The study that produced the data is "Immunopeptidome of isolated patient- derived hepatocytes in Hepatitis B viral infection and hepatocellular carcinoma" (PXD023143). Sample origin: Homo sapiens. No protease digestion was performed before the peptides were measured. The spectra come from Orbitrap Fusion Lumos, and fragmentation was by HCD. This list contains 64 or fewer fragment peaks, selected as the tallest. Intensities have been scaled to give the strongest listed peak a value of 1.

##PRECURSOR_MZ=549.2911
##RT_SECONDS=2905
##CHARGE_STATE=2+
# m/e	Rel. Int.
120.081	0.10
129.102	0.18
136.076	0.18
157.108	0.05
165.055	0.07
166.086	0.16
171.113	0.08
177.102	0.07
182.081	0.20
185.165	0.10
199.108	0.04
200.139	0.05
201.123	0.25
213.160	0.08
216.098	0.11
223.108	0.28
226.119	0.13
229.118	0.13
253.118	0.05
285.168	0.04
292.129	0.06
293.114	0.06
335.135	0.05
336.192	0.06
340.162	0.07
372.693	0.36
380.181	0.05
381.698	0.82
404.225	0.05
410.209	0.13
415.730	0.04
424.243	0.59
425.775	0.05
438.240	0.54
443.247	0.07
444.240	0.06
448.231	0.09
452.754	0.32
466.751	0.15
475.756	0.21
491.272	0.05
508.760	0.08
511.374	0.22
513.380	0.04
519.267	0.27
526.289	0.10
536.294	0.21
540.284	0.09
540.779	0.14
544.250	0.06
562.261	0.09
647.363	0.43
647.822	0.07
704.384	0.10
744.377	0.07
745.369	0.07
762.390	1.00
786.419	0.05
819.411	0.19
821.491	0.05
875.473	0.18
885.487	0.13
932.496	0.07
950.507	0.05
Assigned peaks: {"166.086": "y1 +F", "223.108": "y2 +G", "336.192": "y3 +I", "285.168": "b2 +RQ", "448.231": "b3 +Y", "519.267": "b4 +A", "647.363": "b5 +K", "762.390": "b6 +D", "381.698": "b6^2+", "875.473": "b7 +I", "438.240": "b7^2+", "932.496": "b8 +G", "466.751": "b8^2+", "744.377": "b6-18", "745.369": "b6-17", "372.693": "b6-18^2+", "491.272": "a4", "540.284": "parent-18^2+", "540.779": "parent-17^2+", "171.113": "int IG", "200.139": "int AK", "201.123": "int DI-28", "229.118": "int DI", "292.129": "int QY", "120.081": "F immonium", "136.076": "Y immonium"}
Potential peptides:
#1 RQYAKDIGF (99%)
Mods: none
Molecular formula: C50H76N14O14
Calculated mass: 1096.5665 Da
Error: +1.0 ppm
Explained intensity: 57%
Bonds covered: 7 of 8
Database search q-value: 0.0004
Source protein: Small ribosomal subunit protein uS14 (RPS29, P62273)
Residues: 44-52
Organism: Homo sapiens
Precursor neutral mass: 1096.568 Da
Order taken from the database: R1-Q2